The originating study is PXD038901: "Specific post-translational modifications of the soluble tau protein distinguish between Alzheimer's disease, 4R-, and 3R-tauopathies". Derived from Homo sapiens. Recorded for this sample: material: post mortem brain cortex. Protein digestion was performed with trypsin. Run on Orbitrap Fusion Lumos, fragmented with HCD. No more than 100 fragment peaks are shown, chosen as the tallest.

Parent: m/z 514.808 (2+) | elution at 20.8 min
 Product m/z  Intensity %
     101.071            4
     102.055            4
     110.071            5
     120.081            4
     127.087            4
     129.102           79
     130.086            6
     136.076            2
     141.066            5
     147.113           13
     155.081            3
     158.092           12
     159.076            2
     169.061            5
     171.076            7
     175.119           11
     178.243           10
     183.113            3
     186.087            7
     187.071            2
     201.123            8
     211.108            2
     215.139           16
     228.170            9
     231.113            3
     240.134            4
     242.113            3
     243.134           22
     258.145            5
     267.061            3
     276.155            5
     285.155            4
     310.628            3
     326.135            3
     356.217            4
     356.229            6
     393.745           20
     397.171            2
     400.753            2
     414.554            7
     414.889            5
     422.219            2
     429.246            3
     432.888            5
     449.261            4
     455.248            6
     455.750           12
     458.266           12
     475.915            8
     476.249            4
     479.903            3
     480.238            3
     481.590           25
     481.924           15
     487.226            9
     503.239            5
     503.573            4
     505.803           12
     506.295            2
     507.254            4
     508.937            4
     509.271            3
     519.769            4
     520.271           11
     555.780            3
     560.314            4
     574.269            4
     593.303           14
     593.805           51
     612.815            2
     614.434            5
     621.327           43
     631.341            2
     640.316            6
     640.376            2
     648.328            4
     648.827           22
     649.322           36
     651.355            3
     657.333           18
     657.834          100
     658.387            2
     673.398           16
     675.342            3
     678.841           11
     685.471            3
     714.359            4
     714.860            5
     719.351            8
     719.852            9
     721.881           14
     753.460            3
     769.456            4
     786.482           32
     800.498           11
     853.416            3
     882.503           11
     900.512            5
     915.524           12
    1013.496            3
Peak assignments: 147.113 y1 +K, 276.155 y2 +E, 673.398 y5 +QRI, 786.482 y6 +I, 393.745 y6^2, 915.524 y7 +E, 458.266 y7^2, 243.134 b2 +LE, 356.217 b3 +I, 640.376 b5 +QR, 753.460 b6 +I, 882.503 b7 +E, 129.102 y1-H2O, 130.086 y1-NH3, 258.145 y2-H2O, 769.456 y6-NH3, 449.261 y7-H2O^2, 215.139 a2, 505.803 parent-H2O^2, 506.295 parent-NH3^2, 101.071 imm(Q), 102.055 imm(E)
Peptide matches:
#1 LEIQRIEK (99%)
Modifications: none
Elemental formula: C45H81N13O14
Explained intensity: 30%
Bonds covered: 6 of 7
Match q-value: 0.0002
Protein match: Dynein axonemal intermediate chain 7 (DNAI7, Q6TDU7)
Location: 44-51
Observed mass: 1027.601 Da
Order taken from the database: Q4-R5